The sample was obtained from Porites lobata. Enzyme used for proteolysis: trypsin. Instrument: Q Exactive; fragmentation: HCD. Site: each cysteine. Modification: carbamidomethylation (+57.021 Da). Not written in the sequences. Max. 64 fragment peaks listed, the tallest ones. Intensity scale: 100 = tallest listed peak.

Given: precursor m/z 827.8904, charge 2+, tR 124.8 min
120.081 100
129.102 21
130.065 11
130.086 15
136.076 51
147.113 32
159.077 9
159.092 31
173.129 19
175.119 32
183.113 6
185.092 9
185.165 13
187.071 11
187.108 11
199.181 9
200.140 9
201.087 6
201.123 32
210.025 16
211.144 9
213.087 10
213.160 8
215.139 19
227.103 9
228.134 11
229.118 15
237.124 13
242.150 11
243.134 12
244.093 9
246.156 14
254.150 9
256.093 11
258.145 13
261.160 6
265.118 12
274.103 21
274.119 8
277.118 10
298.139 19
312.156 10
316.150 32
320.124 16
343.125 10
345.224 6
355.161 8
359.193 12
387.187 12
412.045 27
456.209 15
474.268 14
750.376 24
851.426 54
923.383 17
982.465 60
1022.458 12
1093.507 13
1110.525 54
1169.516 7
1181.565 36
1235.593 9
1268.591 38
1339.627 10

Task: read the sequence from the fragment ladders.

Precursor neutral mass is 1653.766 Da (m/z 827.8904, charge state 2+).

From the C-terminus, the y series, with water plus one proton (19.018) as its origin:
y1 175.119: +156.101 = R
y2 246.156: +71.037 = A
y3 345.224: +99.068 = V
y4 474.268: +129.044 = E
y6 750.376: +276.108 = a gap (could be E + F, in either order)
y7 851.426: +101.050 = T
y8 982.465: +131.039 = M
y9 1110.525: +128.060 = Q
y10 1181.565: +71.040 = A
y11 1268.591: +87.026 = S
y12 1339.627: +71.036 = A
Interval from the last y ion to the full peptide (MH+): 315.15 = a gap that this step does not resolve

Beginning at a proton (1.007), read the b ions from the N-terminus:
b2 201.123: +200.116 = a gap (could be L/I + S, or T + V, in either order)
b3 316.150: +115.027 = D
b4 387.187: +71.037 = A

Together the steps give <200.116>DASAQMT<276.108>EVAR, with each open stretch written as its mass.

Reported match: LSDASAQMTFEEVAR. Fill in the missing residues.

Gap 200.116 -> LS (200.116)
Gap 276.108 -> FE (276.111)
The peptide's calculated mass is 1653.767 Da.

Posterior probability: 0.99
Annotated peaks: 120.081 [Imm-F]; 159.077 [AS internal]; 173.129 [a2]; 175.119 [y1]; 183.113 [b2-H2O]; 187.071 [DA internal]; 201.123 [b2]; 229.118 [EV internal]; 246.156 [y2]; 256.093 [SDA-H2O internal]; 274.103 [SDA internal]; 277.118 [FE internal]; 298.139 [b3-H2O]; 316.150 [b3]; 345.224 [y3]; 359.193 [a4]; 387.187 [b4]; 456.209 [b5-H2O]; 474.268 [y4]; 750.376 [y6]; 851.426 [y7]; 982.465 [y8]; 1093.507 [y9-NH3]; 1110.525 [y9]; 1181.565 [y10]; 1268.591 [y11]; 1339.627 [y12]